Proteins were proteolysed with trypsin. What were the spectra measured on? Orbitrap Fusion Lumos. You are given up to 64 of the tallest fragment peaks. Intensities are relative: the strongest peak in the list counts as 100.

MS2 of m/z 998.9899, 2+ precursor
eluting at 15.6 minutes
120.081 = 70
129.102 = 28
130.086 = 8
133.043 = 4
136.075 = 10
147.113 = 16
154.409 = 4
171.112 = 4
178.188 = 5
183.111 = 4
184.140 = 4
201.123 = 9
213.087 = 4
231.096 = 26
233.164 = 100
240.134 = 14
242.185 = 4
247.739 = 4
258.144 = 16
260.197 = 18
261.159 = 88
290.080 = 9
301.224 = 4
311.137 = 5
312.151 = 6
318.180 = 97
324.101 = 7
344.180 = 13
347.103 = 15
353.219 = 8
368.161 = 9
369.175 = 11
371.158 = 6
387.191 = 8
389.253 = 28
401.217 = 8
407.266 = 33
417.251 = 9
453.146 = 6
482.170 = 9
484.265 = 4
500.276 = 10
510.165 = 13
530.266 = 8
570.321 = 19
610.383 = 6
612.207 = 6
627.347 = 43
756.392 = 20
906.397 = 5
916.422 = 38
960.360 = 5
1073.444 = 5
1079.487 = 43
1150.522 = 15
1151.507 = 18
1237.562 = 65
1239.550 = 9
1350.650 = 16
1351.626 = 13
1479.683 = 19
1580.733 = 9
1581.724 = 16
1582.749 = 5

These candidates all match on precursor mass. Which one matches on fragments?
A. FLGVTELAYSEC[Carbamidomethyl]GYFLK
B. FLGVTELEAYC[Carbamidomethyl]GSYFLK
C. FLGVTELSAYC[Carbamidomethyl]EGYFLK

The answer is C. The counts of b and y ions that match are 13 for A, 11 for B and 15 for C.

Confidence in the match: 99%
Matched peaks: 147.113 [y1]; 260.197 [y2]; 407.266 [y3]; 627.347 [y5]; 756.392 [y6]; 916.422 [y7]; 1079.487 [y8]; 1150.522 [y9]; 1237.562 [y10]; 1350.650 [y11]; 1479.683 [y12]; 1580.733 [y13]; 261.159 [b2]; 318.180 [b3]; 417.251 [b4]; 129.102 [y1-H2O]; 130.086 [y1-NH3]; 242.185 [y2-H2O]; 389.253 [y3-H2O]; 233.164 [a2]; 171.112 [LG internal]; 183.111 [VT-H2O internal]; 201.123 [VT internal]; 213.087 [TE-H2O internal]; 231.096 [TE internal]; 240.134 [GVT-H2O internal]; 258.144 [GVT internal]; 290.080 [C[Carbamidomethyl]E internal]; 311.137 [YF internal]; 324.101 [YC[Carbamidomethyl] internal]; 344.180 [TEL internal]; 347.103 [C[Carbamidomethyl]EG internal]; 368.161 [GYF internal]; 453.146 [YC[Carbamidomethyl]E internal]; 482.170 [SAYC[Carbamidomethyl] internal]; 510.165 [YC[Carbamidomethyl]EG internal]; 120.081 [F immonium]; 133.043 [C(cam) immonium]; 136.075 [Y immonium]; 1581.724 [y13 M+1]